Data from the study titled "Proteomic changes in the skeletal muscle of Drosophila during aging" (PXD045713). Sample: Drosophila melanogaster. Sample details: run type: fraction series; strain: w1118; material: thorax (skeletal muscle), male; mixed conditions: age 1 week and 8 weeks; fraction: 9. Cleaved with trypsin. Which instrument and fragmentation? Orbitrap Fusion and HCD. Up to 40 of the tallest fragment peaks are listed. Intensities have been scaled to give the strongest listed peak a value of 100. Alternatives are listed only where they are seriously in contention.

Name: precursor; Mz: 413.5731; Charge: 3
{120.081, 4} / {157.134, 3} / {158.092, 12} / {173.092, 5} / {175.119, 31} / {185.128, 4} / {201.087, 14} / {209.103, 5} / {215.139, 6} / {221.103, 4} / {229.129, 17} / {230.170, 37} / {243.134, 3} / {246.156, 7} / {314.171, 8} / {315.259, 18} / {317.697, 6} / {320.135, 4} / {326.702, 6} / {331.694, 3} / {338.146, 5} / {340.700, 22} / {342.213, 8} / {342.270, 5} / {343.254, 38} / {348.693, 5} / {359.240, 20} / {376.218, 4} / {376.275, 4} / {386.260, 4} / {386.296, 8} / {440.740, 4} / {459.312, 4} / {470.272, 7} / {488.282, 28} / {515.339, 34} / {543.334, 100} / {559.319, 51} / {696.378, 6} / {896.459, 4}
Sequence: (tmt)-IAEHAELAR
Posterior probability: 99%
Mods: a TMT 6/10/11-plex tag on the N-terminus | Molecular formula: C51[13C]4H92N15[15N]O16 | Monoisotopic mass: 1237.6982 Da | Error: -0.6 ppm | Intensity explained: 94% | Cleavages seen: 7 of 8 | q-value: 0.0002 | Source protein: Membrane-associated protein Hem (Hem, P55162) | Protein's organism: Drosophila melanogaster
Annotation:
- internal LA-CO, 157.13
- y1-NH3, 158.09
- internal AE-CO, 173.09
- y1, 175.12
- internal LA, 185.13
- internal AE, 201.09
- internal HA, 209.10
- internal EL-CO, 215.14
- y2-NH3, 229.13
- tag ion, 230.17
- internal EL, 243.13
- y2, 246.16
- internal AEL, 314.17
- a1, 315.26
- internal AEH-H2O, 320.14
- b4-H2O++, 331.69
- internal AEH, 338.15
- b4++, 340.70
- y3-NH3, 342.21
- b1, 343.25
- y6++, 348.69
- y3, 359.24
- b5++, 376.22
- a2, 386.30
- b6++, 440.74
- y4-H2O, 470.27
- y4, 488.28
- a3, 515.34
- b3, 543.33
- y5, 559.32
- y6, 696.38
- y8, 896.46